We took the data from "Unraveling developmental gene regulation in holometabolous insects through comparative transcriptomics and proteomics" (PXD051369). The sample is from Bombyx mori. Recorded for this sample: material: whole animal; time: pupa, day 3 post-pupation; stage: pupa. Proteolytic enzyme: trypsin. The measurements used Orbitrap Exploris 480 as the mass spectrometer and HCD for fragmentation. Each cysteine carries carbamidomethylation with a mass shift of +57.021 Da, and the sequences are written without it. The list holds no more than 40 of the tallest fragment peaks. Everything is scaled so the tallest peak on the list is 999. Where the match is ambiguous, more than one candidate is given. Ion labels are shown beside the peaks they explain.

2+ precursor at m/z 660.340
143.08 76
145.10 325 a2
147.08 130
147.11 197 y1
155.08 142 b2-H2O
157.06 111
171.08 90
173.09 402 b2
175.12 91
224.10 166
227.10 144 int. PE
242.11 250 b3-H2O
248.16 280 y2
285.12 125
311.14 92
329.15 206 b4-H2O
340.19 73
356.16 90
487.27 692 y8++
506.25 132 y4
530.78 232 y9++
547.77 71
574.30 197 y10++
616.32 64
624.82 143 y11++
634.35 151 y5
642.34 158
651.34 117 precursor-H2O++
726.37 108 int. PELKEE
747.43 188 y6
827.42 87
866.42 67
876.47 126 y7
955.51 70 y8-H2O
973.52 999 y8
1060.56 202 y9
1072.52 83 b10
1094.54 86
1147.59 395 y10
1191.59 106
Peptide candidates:
- ATSSPELKEETK (confidence 99%)
Modifications: none
Formula: C55H94N14O23
Monoisotopic mass: 1318.6616 Da
Matched intensity: 77%
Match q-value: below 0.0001
Order not shown by the fragments: none